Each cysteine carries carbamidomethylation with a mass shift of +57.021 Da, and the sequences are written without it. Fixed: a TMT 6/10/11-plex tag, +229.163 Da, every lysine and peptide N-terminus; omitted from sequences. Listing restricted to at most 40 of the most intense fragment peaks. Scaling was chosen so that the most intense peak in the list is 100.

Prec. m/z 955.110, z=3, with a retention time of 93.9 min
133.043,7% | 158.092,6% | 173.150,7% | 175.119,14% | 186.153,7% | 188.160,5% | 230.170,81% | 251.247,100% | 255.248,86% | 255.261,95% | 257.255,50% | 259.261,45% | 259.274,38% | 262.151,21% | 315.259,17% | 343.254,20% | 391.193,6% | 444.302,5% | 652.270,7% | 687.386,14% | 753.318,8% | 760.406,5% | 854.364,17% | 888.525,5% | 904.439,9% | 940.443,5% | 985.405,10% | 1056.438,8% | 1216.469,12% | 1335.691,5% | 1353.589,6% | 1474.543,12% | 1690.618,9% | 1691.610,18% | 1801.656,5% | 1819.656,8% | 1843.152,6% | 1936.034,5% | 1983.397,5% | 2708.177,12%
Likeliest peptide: ITNEKESEEECAMTTCTESR, 99%
Chemical formula: C108[13C]8H193N29[15N]2O46S3
Monoisotopic mass: 2862.3087 Da
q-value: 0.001
Peak identities: [(133.04, "C(cam) immonium"), (158.09, "y1-NH3"), (175.12, "y1"), (230.17, "intact tag"), (262.15, "y2"), (315.26, "a1"), (343.25, "b1"), (391.19, "y3"), (444.30, "b2"), (652.27, "y5"), (687.39, "b4"), (753.32, "y6"), (854.36, "y7"), (904.44, "b11++"), (985.41, "y8"), (1056.44, "y9"), (1216.47, "y10"), (1474.54, "y12"), (1690.62, "y14"), (1801.66, "y15-H2O"), (1819.66, "y15")]

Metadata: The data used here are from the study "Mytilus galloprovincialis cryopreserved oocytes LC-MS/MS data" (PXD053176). The sample was sourced from Mytilus galloprovincialis. Sample conditions: material: oocytes; multiplexed conditions: seawater control, DMSO 1.5 M, ethylene glycol 1.5 M, each cryoprotectant with flash freezing or monitored slow freezing; fraction: 1. The digesting enzyme was trypsin. MS instrument: LTQ Orbitrap Elite.